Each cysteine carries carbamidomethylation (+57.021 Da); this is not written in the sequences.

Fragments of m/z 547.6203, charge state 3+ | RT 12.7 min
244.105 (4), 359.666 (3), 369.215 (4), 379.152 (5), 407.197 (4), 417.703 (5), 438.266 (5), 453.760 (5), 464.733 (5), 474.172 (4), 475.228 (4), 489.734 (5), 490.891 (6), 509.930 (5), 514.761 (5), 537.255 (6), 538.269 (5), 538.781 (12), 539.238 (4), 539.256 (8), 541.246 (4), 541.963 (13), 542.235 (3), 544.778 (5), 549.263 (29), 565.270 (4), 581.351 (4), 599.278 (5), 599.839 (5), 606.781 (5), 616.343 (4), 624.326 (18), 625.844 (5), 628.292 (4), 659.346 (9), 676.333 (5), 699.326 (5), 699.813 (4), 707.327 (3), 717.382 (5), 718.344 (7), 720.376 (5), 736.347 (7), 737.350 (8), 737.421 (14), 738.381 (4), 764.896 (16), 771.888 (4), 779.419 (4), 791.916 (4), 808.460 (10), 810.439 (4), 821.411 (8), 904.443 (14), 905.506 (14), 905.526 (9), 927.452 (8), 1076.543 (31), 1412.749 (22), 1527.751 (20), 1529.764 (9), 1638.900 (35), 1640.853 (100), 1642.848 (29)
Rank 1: IDSEKYPALADKYK, 99%
Modified residues: none; Elemental formula: C75H117N17O24; Error: -4.1 ppm; Backbone bonds with an ion: 8 of 13; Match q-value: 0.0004; Order taken from the database: S3-Y6, K12-K14
Ions assigned: {"438.27": "y3", "624.33": "y5", "737.42": "y6", "369.22": "y6(2+)", "808.46": "y7", "905.51": "y8", "1412.75": "y12", "1527.75": "y13", "509.93": "y13(3+)", "736.35": "b6", "904.44": "b8", "544.78": "b10(2+)", "718.34": "b6-H2O", "1640.85": "p"}

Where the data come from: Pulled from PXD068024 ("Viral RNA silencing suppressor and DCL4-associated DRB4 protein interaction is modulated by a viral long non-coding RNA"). The sample was obtained from Nicotiana benthamiana. The proteins were cleaved with trypsin.